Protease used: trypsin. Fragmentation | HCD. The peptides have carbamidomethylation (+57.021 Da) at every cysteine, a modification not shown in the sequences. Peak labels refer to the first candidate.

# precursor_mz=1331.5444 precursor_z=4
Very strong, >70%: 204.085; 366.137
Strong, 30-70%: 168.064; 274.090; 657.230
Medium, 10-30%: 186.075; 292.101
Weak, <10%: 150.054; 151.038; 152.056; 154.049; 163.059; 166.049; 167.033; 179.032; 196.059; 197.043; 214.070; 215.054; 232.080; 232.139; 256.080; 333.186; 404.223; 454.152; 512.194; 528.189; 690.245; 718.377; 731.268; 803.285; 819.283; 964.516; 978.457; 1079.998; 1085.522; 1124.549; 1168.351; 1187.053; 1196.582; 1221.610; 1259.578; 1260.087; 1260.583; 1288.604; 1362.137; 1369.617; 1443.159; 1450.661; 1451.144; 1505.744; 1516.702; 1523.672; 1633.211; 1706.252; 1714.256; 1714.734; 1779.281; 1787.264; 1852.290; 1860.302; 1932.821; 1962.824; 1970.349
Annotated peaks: 232.139 = y2 | 333.186 = y3 | 404.223 = y4 | 718.377 = y7 | 964.516 = y9 | 1124.549 = y10 | 1516.702 = y14 | 978.457 = y18++ | 168.064 = ox HexNAc-2H2O | 186.075 = ox HexNAc-H2O | 204.085 = ox HexNAc | 274.090 = ox NeuAc-H2O | 292.101 = ox NeuAc | 366.137 = ox HexHexNAc | 512.194 = ox HexHexNAcFuc | 528.189 = ox Hex2HexNAc | 657.230 = ox HexHexNAcNeuAc | 1085.522 = Y0++ | 1187.053 = Y1++ | 1260.087 = Y1+Fuc++ | 1288.604 = Y2++ | 1369.617 = Y3++ | 1450.661 = Y4++ | 1260.583 = Y1+Fuc++ 13C
Ranking:
1. ITPNNNGTYACFVSNLATGR with an N-glycan of about 3153 Da, composition not settled | 90%
Observed mass: 5322.148 Da